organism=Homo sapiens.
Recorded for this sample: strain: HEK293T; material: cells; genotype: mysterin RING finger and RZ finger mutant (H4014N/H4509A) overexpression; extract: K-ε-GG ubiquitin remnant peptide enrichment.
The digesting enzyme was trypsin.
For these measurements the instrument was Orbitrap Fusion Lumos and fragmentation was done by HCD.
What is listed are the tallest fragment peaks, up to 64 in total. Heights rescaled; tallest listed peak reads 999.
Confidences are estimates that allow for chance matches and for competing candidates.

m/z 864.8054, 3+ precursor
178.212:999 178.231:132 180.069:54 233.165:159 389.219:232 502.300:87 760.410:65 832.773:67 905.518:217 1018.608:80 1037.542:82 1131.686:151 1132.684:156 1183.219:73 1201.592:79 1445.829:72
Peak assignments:
905.52	y6
1018.61	y7
1131.69	y8
1445.83	y11
389.22	b3
502.30	b4
1037.54	y17-NH3(2+)
233.17	a2
1132.68	y8 M+1
Candidate sequences:
  FIQLLSDQSDQSVLIQK[GG]QIFK (high, 90%)
Modified residues: a diglycine remnant of ubiquitin on K17
Molecular formula: C117H190N30O36
Theoretical neutral mass: 2591.3959 Da
Precursor mass error: -0.6 ppm
Explained intensity: 46%
Cleavages seen: 6 of 20
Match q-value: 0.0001
Protein: Importin-7 (IPO7, O95373)
Position in protein: 185-205
Stretches of unproven order: F1-Q3, L5-D10, Q11-V13, Q16-K21